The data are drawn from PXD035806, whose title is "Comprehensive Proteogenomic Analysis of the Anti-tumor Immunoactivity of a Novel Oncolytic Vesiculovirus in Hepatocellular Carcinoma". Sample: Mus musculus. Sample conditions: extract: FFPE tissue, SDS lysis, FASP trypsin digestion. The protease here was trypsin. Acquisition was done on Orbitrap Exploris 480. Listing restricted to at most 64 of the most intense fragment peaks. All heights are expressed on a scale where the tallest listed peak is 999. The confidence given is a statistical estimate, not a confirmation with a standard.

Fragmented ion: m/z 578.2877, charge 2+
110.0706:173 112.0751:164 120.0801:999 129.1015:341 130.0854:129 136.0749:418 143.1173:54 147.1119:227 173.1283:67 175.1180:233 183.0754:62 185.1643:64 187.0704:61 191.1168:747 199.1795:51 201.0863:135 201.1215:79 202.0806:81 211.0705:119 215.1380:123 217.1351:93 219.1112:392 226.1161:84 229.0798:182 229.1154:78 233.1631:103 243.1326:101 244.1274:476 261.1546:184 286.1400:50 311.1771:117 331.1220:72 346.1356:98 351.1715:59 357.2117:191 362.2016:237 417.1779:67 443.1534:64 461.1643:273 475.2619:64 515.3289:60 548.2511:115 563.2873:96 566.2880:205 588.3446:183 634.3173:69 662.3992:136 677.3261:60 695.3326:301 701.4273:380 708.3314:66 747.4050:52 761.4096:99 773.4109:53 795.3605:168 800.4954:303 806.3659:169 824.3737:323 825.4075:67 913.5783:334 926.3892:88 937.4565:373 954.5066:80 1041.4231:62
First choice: AFLEEGFTNK
Confidence: 0.99
Other candidates: n/a
Calculated monoisotopic mass: 1154.5608 Da; Mass error: +0.1 ppm; From protein: Guanylate-binding protein 9 (Gbp9, Q8BTS3); Taxon: Mus musculus; Residues the ladder does not order: A1-F2, G6-F7
Peak labels:
120.0801,immonium F
129.1015,y1-H2O
130.0854,y1-NH3
147.1119,y1
187.0704,int EG
191.1168,a2
215.1380,int LE-CO
219.1112,b2
243.1326,int LE
244.1274,y2-NH3
261.1546,y2
362.2016,y3
566.2880,y5
677.3261,y6-H2O
695.3326,y6
806.3659,y7-H2O
824.3737,y7
937.4565,y8